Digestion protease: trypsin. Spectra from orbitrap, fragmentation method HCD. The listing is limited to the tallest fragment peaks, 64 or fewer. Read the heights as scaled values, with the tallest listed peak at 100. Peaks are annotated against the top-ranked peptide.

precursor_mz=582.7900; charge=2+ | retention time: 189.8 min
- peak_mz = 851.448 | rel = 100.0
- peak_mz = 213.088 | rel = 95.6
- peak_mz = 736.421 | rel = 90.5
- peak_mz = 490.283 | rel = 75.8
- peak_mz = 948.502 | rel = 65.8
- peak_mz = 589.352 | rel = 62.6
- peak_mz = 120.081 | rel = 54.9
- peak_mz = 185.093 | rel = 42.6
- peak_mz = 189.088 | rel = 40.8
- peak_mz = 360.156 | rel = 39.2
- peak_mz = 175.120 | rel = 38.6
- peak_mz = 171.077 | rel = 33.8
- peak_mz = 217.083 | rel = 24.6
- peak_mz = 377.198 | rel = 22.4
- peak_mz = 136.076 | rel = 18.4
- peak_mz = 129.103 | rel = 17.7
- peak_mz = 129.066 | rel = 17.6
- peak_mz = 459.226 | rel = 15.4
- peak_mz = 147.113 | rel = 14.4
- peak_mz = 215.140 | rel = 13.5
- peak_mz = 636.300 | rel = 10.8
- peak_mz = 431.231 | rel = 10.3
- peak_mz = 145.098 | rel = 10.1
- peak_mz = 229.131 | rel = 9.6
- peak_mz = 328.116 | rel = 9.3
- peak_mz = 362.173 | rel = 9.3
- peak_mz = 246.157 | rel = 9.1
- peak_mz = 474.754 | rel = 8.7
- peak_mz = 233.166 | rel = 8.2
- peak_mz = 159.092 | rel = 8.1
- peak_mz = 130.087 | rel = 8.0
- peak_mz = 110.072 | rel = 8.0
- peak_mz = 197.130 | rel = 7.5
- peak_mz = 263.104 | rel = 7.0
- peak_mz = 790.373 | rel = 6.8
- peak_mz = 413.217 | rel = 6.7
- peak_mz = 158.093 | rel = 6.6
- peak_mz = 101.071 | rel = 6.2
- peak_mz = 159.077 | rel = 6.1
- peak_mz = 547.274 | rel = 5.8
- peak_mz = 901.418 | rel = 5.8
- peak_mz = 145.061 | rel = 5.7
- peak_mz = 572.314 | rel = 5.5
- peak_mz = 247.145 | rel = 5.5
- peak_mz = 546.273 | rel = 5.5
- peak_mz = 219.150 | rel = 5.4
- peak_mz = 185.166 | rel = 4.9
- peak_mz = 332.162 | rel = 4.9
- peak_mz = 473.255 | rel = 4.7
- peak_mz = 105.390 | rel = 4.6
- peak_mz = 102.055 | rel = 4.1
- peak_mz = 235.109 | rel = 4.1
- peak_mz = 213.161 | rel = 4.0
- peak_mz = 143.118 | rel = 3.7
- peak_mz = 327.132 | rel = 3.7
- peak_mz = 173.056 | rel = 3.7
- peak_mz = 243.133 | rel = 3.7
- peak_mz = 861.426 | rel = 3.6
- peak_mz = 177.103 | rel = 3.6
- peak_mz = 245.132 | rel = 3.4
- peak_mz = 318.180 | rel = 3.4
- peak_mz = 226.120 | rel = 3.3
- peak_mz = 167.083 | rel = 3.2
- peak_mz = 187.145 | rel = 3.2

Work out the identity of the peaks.
m/z 175.120: y(1) +R
m/z 246.157: y(2) +A
m/z 377.198: y(3) +M
m/z 490.283: y(4) +I
m/z 589.352: y(5) +V
m/z 736.421: y(6) +F
m/z 851.448: y(7) +D
m/z 948.502: y(8) +P
m/z 474.754: y(8)++
m/z 217.083: b(2) +TD
m/z 158.093: y(1)-NH3
m/z 229.131: y(2)-NH3
m/z 473.255: y(4)-NH3
m/z 901.418: b(8)-H2O
m/z 189.088: a(2)
m/z 185.093: int DP-CO
m/z 185.166: int VI-CO
m/z 213.088: int DP
m/z 213.161: int VI
m/z 219.150: int FV-CO
m/z 235.109: int DF-CO
m/z 245.132: int IM
m/z 247.145: int FV
m/z 263.104: int DF
m/z 328.116: int DPD
m/z 360.156: int PDF
m/z 362.173: int DFV
m/z 459.226: int PDFV
m/z 572.314: int PDFVI
m/z 120.081: imm(F)

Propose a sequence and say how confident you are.
TDPDFVIMAR 0.99

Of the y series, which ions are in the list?
y1, y2, y3, y4, y5, y6, y7 and y8.

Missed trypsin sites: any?
Zero.